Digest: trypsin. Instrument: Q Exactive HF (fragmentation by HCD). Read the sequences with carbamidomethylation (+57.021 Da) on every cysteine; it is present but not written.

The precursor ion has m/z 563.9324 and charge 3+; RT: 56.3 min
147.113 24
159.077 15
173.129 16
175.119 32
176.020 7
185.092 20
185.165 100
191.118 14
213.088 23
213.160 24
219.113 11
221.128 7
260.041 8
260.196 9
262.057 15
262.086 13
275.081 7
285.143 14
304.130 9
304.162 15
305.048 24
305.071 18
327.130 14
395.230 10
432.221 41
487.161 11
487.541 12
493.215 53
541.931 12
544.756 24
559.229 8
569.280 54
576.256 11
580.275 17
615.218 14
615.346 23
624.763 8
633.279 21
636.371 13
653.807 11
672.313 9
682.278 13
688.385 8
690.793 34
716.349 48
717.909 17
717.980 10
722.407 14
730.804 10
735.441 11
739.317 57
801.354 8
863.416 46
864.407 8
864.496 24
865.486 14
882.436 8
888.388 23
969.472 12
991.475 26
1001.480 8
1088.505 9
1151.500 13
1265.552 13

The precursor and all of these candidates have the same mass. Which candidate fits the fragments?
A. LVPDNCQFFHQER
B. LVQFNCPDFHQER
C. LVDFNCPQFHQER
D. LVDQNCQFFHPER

Candidate A, LVPDNCQFFHQER.

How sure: near certain, 99%
Explained peaks: 175.119 [y1]; 304.162 [y2]; 432.221 [y3]; 569.280 [y4]; 285.143 [y4²⁺]; 716.349 [y5]; 863.416 [y6]; 991.475 [y7]; 1151.500 [y8]; 576.256 [y8²⁺]; 1265.552 [y9]; 633.279 [y9²⁺]; 690.793 [y10²⁺]; 739.317 [y11²⁺]; 493.215 [y11³⁺]; 213.160 [b2]; 624.763 [y9-NH3²⁺]; 730.804 [y11-NH3²⁺]; 185.165 [a2]; 185.092 [internal PD-CO]; 213.088 [internal PD]; 275.081 [internal NC]; 327.130 [internal PDN]; 487.161 [internal PDNC]; 615.218 [internal PDNCQ]